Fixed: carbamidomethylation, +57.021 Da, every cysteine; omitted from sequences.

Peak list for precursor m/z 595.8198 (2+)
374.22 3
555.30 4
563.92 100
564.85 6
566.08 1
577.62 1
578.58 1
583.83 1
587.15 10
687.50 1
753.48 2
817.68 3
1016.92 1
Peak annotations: [(587.15, "prec-18^2"), (817.68, "b7")]
Possible sequences: {"RM(+15.99)SLLAEAQR": 0.90}
Modified residues: oxidation on M2; Elemental formula: C48H87N17O16S; Calculated mass: 1189.6237 Da; Mass error: +1.1 ppm; Cleavages seen: 1 of 9; Observed mass: 1189.625 Da

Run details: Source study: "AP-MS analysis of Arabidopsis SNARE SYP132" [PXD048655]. The origin of the sample is Arabidopsis thaliana. Experimental condition: material: plasma membrane fraction, GFP-trap co-immunoprecipitate. Digested with trypsin. Fragmentation: CID; instrument: LTQ Orbitrap Elite. Fragments were measured at unit resolution, so match them within 0.5 m/z.